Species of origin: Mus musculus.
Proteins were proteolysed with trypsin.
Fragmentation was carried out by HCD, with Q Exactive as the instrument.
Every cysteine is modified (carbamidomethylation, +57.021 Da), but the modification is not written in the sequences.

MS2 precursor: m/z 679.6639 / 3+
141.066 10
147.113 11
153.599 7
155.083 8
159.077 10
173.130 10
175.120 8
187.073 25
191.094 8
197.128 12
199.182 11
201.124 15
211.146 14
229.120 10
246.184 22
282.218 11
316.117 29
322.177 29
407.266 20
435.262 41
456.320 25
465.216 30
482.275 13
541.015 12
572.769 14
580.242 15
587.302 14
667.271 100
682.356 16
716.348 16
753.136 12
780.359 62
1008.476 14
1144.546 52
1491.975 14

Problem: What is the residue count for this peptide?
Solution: Residue count: 18.

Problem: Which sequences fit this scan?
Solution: GEEITKEEIDILSDACSK
Estimated confidence: very strong
Not ruled out: -

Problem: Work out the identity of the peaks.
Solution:
y1 147.11
y4 465.22
y5 580.24
y6 667.27
y7 780.36
y9 1008.48
b2 187.07
b3 316.12
b10 1144.55
b10^2 572.77
a2 159.08
LS-28 internal 173.13
LS internal 201.12
ID internal 229.12

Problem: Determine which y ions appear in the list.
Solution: y1, y4, y5, y6, y7 and y9.